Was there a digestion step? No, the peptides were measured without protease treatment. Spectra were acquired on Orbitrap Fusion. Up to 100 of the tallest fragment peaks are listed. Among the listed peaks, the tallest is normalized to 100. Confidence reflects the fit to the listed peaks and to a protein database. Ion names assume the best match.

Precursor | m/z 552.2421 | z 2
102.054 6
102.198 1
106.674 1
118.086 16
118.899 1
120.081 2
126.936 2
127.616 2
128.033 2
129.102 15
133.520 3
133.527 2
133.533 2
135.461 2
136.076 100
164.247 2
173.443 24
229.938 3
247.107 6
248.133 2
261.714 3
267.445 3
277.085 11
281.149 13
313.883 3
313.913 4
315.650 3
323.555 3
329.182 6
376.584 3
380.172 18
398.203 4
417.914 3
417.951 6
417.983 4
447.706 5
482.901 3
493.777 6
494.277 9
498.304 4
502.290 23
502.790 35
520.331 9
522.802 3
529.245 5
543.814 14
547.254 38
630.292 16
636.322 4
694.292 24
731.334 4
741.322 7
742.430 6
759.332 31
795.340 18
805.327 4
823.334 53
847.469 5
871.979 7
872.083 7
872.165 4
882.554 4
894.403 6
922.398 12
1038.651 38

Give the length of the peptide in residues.
It contains 9 residues.

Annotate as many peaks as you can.
- 118.086: y1 +V
- 281.149: y2 +Y
- 329.182: b3 +KEA
- 547.254: b5 +SM
- 694.292: b6 +M[Oxidation]
- 823.334: b7 +E
- 398.203: b4-H2O
- 529.245: b5-H2O
- 630.292: b6-CH4SO
- 759.332: b7-CH4SO
- 805.327: b7-H2O
- 922.398: b8-CH4SO
- 795.340: a7
- 102.054: imm E
- 136.076: imm Y

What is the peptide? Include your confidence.
KEASMM[Oxidation]EYV - very strong, 98%